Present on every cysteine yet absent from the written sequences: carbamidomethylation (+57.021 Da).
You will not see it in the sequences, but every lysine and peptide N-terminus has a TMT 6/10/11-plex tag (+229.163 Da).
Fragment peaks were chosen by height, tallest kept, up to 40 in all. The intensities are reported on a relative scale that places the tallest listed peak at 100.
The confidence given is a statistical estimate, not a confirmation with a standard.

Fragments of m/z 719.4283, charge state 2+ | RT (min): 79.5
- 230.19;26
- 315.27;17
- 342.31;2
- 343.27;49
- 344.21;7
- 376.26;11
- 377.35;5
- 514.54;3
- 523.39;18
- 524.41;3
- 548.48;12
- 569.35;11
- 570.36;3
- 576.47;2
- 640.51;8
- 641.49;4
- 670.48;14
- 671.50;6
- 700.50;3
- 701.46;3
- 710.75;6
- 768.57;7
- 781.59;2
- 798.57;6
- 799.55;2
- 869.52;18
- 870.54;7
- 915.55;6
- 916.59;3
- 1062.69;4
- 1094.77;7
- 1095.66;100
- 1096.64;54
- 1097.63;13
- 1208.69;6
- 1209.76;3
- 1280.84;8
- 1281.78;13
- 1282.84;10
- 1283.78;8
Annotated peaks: 315.27 [a1], 343.27 [b1], 376.26 [y1], 523.39 [y2], 524.41 [y2 M+1], 548.48 [y7++], 569.35 [b3], 570.36 [b3 M+1], 640.51 [b4], 641.49 [b4 M+1], 670.48 [y3], 671.50 [y3 M+1], 768.57 [b5], 781.59 [y4-NH3], 798.57 [y4], 799.55 [y4 M+1], 869.52 [y5], 870.54 [y5 M+1], 915.55 [b6], 916.59 [b6 M+1], 1062.69 [b7], 1095.66 [y7], 1096.64 [y7 M+1]
Peptide call: LPEAQFFK (confidence 0.99)
Modifications: only the fixed ones
Share of listed intensity explained: 75%
Backbone bonds with an ion: 6 of 7
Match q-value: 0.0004
Source protein: Orotidine 5'-phosphate decarboxylase (pyrF, Q31K20)
Protein positions: 29-36
Protein's organism: Synechococcus elongatus
Order not shown by the fragments: P2-E3

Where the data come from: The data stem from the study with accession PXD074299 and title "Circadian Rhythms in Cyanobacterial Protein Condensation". Species: Synechococcus elongatus PCC 7942 = FACHB-805. Cleavage enzyme: trypsin. Instrument: Orbitrap Fusion Lumos, CID. MS2 resolution: low (0.5 m/z tolerance).